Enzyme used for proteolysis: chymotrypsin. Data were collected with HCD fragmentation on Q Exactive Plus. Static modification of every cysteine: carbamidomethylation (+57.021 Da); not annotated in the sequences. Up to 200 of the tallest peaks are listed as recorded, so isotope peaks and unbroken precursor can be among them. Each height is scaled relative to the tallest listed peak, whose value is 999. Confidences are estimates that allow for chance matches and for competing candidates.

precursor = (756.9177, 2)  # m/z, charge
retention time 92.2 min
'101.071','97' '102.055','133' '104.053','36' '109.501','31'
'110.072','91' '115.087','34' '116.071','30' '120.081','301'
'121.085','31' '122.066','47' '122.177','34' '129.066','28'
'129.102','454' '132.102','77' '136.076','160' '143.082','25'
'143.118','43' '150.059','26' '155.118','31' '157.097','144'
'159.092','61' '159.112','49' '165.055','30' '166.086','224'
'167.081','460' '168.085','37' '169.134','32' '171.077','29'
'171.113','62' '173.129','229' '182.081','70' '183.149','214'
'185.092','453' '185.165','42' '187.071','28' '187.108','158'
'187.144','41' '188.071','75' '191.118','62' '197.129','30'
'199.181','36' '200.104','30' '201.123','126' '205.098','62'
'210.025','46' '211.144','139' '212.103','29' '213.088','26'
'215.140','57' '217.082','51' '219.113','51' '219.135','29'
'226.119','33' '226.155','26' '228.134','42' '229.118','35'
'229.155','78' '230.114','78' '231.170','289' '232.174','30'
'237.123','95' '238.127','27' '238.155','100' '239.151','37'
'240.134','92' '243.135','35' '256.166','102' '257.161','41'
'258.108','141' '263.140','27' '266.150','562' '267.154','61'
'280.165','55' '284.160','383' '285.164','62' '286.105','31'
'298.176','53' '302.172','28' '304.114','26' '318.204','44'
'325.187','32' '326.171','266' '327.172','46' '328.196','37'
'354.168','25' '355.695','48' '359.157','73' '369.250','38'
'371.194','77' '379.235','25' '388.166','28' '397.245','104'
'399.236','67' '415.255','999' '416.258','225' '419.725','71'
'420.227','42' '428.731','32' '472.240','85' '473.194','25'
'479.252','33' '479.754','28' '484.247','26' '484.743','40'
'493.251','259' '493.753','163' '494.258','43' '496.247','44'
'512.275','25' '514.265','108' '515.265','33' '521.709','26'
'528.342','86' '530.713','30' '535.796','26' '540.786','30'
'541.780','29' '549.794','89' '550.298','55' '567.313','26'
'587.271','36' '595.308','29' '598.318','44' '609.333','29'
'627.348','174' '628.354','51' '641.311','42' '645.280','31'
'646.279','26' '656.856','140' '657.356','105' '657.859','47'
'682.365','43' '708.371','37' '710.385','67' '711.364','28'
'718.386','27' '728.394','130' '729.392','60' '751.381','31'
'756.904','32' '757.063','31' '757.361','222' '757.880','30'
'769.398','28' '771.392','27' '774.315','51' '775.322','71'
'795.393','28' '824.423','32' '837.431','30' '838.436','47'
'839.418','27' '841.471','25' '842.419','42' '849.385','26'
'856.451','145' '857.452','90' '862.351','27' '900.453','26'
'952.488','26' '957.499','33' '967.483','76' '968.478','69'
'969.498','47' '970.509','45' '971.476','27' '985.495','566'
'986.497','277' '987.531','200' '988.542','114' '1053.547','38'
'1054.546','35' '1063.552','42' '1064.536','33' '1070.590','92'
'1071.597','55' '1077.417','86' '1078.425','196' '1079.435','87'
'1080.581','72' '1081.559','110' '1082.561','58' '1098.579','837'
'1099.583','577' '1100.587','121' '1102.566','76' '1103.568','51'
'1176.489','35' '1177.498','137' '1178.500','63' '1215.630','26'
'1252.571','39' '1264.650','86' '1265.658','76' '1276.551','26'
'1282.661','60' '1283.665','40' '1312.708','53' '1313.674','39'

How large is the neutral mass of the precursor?
Mass (neutral) 1511.821 Da, computed as (m/z − 1.00728) × 2.

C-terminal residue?
Residue: leucine or isoleucine (L/I).

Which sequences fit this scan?
KQAADLTQELPSVL
Estimated probability: 0.99

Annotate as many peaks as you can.
* 101.071 = immonium Q
* 102.055 = immonium E
* 132.102 = y1+
* 231.170 = y2+
* 232.174 = y2+ isotope
* 239.151 = b2-H2O+
* 240.134 = b2-NH3+
* 257.161 = b2+
* 258.108 = internal AAD
* 266.150 = internal PSV-H2O
* 267.154 = internal PSV-H2O isotope
* 280.165 = internal LPS-H2O
* 284.160 = internal PSV
* 285.164 = internal PSV isotope
* 298.176 = internal LPS
* 318.204 = y3+
* 328.196 = b3+
* 355.695 = b7-H2O++
* 359.157 = internal TQE
* 371.194 = internal QEL
* 397.245 = y4-H2O+
* 399.236 = b4+
* 415.255 = y4+
* 416.258 = y4+ isotope
* 419.725 = b8-H2O++
* 420.227 = b8-H2O++ isotope
* 428.731 = b8++
* 472.240 = internal LTQE
* 484.247 = b9-H2O++
* 484.743 = b9-NH3++
* 493.251 = b9++
* 493.753 = b9++ isotope
* 494.258 = b9++ 2nd isotope
* 496.247 = b5-H2O+
* 514.265 = b5+
* 515.265 = b5+ isotope
* 528.342 = y5+
* 540.786 = b10-H2O++
* 549.794 = b10++
* 550.298 = b10++ isotope
* 598.318 = b11++
* 609.333 = b6-H2O+
* 627.348 = b6+
* 628.354 = b6+ isotope
* 682.365 = b13-H2O++
* 710.385 = b7-H2O+
* 711.364 = b7-NH3+
* 728.394 = b7+
* 729.392 = b7+ isotope
* 838.436 = b8-H2O+
* 839.418 = b8-NH3+
* 856.451 = b8+
* 857.452 = b8+ isotope
* 957.499 = a9+
* 967.483 = b9-H2O+
* 985.495 = b9+
* 986.497 = b9+ isotope
* 1070.590 = a10+
* 1071.597 = a10+ isotope
* 1081.559 = b10-NH3+
* 1082.561 = b10-NH3+ isotope
* 1098.579 = b10+
* 1099.583 = b10+ isotope
* 1100.587 = b10+ 2nd isotope
* 1264.650 = b12-H2O+
* 1265.658 = b12-H2O+ isotope
* 1282.661 = b12+
* 1283.665 = b12+ isotope